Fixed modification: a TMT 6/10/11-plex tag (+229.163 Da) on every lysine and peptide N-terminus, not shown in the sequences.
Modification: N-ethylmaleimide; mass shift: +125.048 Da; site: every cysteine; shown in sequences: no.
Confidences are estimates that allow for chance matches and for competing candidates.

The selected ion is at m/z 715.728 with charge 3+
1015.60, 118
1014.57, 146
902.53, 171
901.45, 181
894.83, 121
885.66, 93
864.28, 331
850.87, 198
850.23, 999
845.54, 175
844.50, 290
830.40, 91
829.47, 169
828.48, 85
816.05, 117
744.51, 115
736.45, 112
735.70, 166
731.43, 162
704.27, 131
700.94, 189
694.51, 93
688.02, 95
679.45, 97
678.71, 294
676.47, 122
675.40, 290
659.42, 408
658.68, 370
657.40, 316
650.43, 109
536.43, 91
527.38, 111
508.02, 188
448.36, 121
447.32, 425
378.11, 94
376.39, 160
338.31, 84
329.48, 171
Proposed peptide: TPVGFIGLGN(-nh3)MGNPMAK - 0.45; or TPVGFIGLGNMGN(-nh3)PMAK - 0.25
The site of the modification is ambiguous.
Fragment matches (first sequence):
| m/z | ion |
|---|---|
| 376.39 | y1 |
| 447.32 | y2 |
| 675.40 | y4 |
| 338.31 | y4²⁺ |
| 731.43 | b5 |
| 844.50 | b6 |
| 901.45 | b7 |
| 1014.57 | b8 |
| 508.02 | b8²⁺ |
| 536.43 | b9²⁺ |
| 650.43 | b11²⁺ |
| 850.23 | b15²⁺ |
| 885.66 | b16²⁺ |
| 657.40 | y4-H2O |
| 828.48 | y6-H2O |
| 829.47 | y6-NH3 |
| 527.38 | b3 or b9-H2O²⁺ |
| 448.36 | y2 13C |
| 676.47 | y4 13C |
| 830.40 | y6-NH3 13C |
| 845.54 | b6 13C |
| 1015.60 | b8 13C |

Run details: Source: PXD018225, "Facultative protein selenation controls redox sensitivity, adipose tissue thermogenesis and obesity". Material from Mus musculus was analysed. The proteins had been digested by trypsin. Instrument used: LTQ Orbitrap Velos. Fragmentation used: CID. Fragment m/z values are accurate only to about 0.5.